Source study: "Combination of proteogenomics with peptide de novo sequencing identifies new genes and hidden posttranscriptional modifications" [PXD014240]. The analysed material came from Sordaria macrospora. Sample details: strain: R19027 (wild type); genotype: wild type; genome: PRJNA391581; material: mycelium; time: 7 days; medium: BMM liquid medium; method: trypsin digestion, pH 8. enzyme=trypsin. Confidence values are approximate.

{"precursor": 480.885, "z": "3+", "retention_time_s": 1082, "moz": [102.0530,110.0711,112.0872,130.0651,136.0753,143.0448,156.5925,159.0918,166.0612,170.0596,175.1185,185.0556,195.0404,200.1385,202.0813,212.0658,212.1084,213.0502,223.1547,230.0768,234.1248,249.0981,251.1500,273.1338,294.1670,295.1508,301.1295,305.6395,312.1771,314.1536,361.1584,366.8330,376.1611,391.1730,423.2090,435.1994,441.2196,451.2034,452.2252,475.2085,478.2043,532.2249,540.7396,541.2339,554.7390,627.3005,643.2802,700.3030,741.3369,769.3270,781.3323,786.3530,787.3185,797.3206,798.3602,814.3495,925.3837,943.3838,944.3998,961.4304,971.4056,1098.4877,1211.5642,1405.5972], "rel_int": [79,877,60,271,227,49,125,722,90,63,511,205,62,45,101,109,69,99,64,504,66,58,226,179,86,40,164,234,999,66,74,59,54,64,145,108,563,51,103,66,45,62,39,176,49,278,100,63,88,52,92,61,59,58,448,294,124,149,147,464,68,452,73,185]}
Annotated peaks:
Imm-H	110.0711
Imm-R-NH3	112.0872
Imm-Y	136.0753
y2++	156.5925
Imm-W	159.0918
y1	175.1185
a2	202.0813
b2-H2O	212.0658
y3-H2O++	212.1084
b2-NH3	213.0502
internal LH-CO	223.1547
b2	230.0768
internal LH	251.1500
internal HY-CO	273.1338
y2-H2O	294.1670
y2-NH3	295.1508
internal HY	301.1295
y4-NH3++	305.6395
y2	312.1771
y4++	314.1536
y8+++	366.8330
y6-NH3++	391.1730
y3-H2O	423.2090
y3	441.2196
prec-NH3+++	475.2085
y8-H2O++	540.7396
y8-NH3++	541.2339
y4	627.3005
b5	643.2802
b6	700.3030
y5	741.3369
y6-NH3	781.3323
a7	786.3530
b7-NH3	797.3206
y6	798.3602
b7	814.3495
y7-NH3	944.3998
y7	961.4304
y8	1098.4877
y9	1211.5642
Candidates: {"DNLHYGNWEHR": "confident"}
Mods: none
Elemental formula: C63H85N21O19
Bonds covered: 9 of 10
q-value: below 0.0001
From protein: alpha-glucosidase (SMACR_04391, A0A8S8ZR79)
Location: 592-602
Measured neutral mass: 1439.633 Da
Residues whose order the peaks leave open: D1-N2